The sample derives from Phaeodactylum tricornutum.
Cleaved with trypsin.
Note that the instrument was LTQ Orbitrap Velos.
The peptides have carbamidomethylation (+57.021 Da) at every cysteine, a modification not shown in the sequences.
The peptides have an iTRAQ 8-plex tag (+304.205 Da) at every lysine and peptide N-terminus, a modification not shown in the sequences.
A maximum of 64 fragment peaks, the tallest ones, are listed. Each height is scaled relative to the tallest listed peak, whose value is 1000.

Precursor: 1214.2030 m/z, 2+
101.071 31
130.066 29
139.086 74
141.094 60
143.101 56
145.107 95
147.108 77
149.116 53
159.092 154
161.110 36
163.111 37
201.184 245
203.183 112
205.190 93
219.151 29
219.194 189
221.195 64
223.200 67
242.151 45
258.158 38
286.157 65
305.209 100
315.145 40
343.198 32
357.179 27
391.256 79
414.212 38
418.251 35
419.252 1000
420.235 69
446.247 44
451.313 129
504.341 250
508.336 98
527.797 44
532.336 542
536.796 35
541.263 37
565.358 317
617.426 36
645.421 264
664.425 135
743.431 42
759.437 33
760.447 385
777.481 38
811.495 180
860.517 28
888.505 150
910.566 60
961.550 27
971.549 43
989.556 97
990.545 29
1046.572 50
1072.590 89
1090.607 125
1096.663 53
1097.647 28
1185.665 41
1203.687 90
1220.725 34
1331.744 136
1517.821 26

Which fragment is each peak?
| m/z | ion |
|---|---|
| 451.313 | y1 |
| 508.336 | y2 |
| 565.358 | y3 |
| 664.425 | y4 |
| 811.495 | y5 |
| 910.566 | y6 |
| 419.252 | b1 |
| 532.336 | b2 |
| 645.421 | b3 |
| 760.447 | b4 |
| 888.505 | b5 |
| 989.556 | b6 |
| 1090.607 | b7 |
| 1203.687 | b8 |
| 1331.744 | b9 |
| 1517.821 | b10 |
| 743.431 | b4-17 |
| 971.549 | b6-18 |
| 1072.590 | b7-18 |
| 1185.665 | b8-18 |
| 391.256 | a1 |
| 504.341 | a2 |
| 617.426 | a3 |
| 242.151 | internal LQ |
| 315.145 | internal QW |
| 343.198 | internal TLQ |
| 414.212 | internal QWV |
| 101.071 | Imm-Q |
| 159.092 | Imm-W |
| 305.209 | cleaved tag |

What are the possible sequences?
NIIDQTTLQWVFVGGK
Conf.: 0.99

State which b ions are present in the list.
b1, b2, b3, b4, b5, b6, b7, b8, b9 and b10.

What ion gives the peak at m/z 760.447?
The peak at m/z 760.447 is b4: the first 4 residues (NIID), charge 1+.

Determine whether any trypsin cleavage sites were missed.
No, none.